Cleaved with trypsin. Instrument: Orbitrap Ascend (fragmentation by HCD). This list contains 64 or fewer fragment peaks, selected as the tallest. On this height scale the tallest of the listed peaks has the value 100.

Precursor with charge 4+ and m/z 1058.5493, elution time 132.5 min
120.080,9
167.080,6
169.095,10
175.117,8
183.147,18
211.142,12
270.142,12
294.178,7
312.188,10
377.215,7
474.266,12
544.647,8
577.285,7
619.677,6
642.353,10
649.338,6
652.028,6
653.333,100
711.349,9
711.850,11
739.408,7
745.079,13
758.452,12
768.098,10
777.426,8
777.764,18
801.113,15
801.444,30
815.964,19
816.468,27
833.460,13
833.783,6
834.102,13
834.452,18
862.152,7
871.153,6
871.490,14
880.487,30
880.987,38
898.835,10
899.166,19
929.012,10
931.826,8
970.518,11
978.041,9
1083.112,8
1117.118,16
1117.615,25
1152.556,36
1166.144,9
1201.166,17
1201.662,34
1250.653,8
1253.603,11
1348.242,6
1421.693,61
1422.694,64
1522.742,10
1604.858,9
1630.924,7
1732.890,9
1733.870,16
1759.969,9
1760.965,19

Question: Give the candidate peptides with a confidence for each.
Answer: (+304.21)-ESQLAHIK(+304.21)DEPPPLS(+79.97)PAPLTPATPSSLDPFFSR
Conf.: 98%

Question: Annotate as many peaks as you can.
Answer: 120.080 F immonium; 169.095 PA internal; 175.117 y1; 183.147 PL-CO internal; 211.142 PL internal; 270.142 TPA internal; 294.178 PLT-H2O internal; 312.188 PLT internal; 619.677 b11³⁺; 649.338 b3; 652.028 b12³⁺; 653.333 y5; 711.349 y13²⁺; 711.850 y13²⁺ iso1; 758.452 b8²⁺; 815.964 b9²⁺; 816.468 b9²⁺ iso1; 833.460 b5; 880.487 b10²⁺; 880.987 b10²⁺ iso1; 929.012 b11²⁺; 970.518 b6; 1117.118 b15-H3PO4²⁺; 1117.615 b15-H3PO4²⁺ iso1; 1152.556 y10; 1201.166 b17-H3PO4²⁺; 1201.662 b17-H3PO4²⁺ iso1; 1253.603 y11; 1421.693 y13; 1422.694 y13 iso1; 1522.742 y14; 1630.924 b9; 1759.969 b10; 1760.965 b10 iso1

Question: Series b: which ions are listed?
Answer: b3, b5, b6, b8, b9, b10, b11 and b12.

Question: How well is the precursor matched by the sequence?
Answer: The error is -5.2 ppm, given a calculated m/z of 1058.5548.

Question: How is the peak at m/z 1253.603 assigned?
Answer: m/z 1253.603 is y11: the last 11 residues (TPSSLDPFFSR), charge 1+.

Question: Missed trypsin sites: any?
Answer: 1; cleavage was missed after K8.